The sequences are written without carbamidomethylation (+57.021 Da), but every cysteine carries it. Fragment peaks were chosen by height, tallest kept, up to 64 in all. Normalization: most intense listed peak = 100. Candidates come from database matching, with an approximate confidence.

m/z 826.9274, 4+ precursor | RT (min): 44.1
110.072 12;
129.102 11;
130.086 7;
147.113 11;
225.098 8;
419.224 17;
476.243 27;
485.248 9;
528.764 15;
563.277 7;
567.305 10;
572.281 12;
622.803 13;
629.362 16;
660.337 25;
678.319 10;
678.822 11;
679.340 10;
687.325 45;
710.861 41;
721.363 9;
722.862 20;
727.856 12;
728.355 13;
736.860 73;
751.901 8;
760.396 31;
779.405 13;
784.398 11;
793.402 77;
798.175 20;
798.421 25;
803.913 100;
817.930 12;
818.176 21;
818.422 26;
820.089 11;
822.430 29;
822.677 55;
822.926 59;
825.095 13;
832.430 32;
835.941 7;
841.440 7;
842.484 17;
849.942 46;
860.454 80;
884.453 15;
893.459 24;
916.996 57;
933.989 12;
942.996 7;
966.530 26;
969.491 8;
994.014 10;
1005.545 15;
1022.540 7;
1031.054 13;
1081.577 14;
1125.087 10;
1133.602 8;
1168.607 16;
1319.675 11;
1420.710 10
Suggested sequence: DGEVRFKHSSTEVLLSVTGEQYGRPISGQK
Match confidence: confident
Chemical formula: C143H230N42O48; Matched intensity: 90%; Bonds covered: 19 of 29; Organism: Homo sapiens
Labelled peaks:
imm. H: 110.072
y1-H2O: 129.102
y1-NH3: 130.086
y1: 147.113
internal HS: 225.098
y4: 419.224
b8-H2O++: 476.243
b8++: 485.248
b9++: 528.764
b10-H2O++: 563.277
y10++: 567.305
b10++: 572.281
b11++: 622.803
y6: 629.362
y12++: 660.337
b12-H2O++: 678.319
b12-H2O++ isotope: 678.822
b12++: 687.325
y13++: 710.861
b13-H2O++: 727.856
b13-H2O++ isotope: 728.355
b13++: 736.860
y14++: 760.396
y22+++: 779.405
b14-H2O++: 784.398
b14++: 793.402
y29++++: 798.175
y29++++ isotope: 798.421
y15++: 803.913
precursor-H2O++++: 822.430
precursor-NH3++++: 822.677
precursor-NH3++++ isotope: 822.926
y23+++: 825.095
b7: 832.430
y8: 842.484
b15++: 849.942
y16++: 860.454
b16-H2O++: 884.453
b16++: 893.459
y17++: 916.996
b17-H2O++: 933.989
b17++: 942.996
y18++: 966.530
b8: 969.491
y9: 1005.545
y19-NH3++: 1022.540
y19++: 1031.054
y20++: 1081.577
y21++: 1125.087
y10: 1133.602
y22++: 1168.607
y12: 1319.675
y13: 1420.710

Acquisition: This one is from Homo sapiens. Proteolytic enzyme: trypsin. Fragmentation used: HCD.